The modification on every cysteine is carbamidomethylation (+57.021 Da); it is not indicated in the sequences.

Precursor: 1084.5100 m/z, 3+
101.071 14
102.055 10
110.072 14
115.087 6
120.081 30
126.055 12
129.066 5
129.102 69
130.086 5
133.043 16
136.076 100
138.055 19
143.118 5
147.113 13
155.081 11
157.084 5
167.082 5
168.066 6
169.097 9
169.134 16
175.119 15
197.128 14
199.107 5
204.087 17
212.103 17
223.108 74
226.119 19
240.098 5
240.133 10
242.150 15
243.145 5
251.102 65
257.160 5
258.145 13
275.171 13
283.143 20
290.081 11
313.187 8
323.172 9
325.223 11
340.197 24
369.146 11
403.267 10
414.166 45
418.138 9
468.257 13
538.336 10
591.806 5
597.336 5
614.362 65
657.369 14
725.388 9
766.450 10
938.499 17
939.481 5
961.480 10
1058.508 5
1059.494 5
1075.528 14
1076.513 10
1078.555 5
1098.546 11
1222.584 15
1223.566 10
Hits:
  SYYFPVKNVIDGDLCEQFNSMEPNKQK picked at isotope +1 0.85
Formula: C144H216N36O46S2 | Monoisotopic mass: 3249.5111 Da | Protein: Splicing factor 3B subunit 3 (SF3B3, Q15393) | Position in protein: 1165-1191 | Species: Homo sapiens | Observed mass: 3250.508 Da (M+1 peak)
What each peak is: Imm-Q at 101.071; Imm-E at 102.055; Imm-F at 120.081; y1-18 at 129.102; y1-17 at 130.086; Imm-C(cam) at 133.043; Imm-Y at 136.076; y1 at 147.113; int(PV-28) at 169.134; int(PV) at 197.128; int(PN) at 212.103; a2 at 223.108; int(KN) at 243.145; b2 at 251.102; y2-18 at 257.160; y2-17 at 258.145; y2 at 275.171; int(CE) at 290.081; int(PVK) at 325.223; int(PNK) at 340.197; y3 at 403.267; b3 at 414.166; int(CEQ) at 418.138; int(PNKQ) at 468.257; int(PVKNV) at 538.336; y5-17 at 597.336; y5 at 614.362; y6-18 at 725.388; y8 at 961.480; y9 at 1075.528; y10 at 1222.584

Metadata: Sample origin: Homo sapiens. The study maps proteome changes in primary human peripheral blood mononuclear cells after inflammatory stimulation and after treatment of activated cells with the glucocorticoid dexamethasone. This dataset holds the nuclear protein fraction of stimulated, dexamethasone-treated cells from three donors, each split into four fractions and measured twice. Sample conditions: material: peripheral blood mononuclear cells; treatment: inflammatory stimulation plus dexamethasone; extract: nuclear proteins; method: Q Exactive LC-MS/MS. Digestion was done with trypsin. Which fragmentation method? HCD.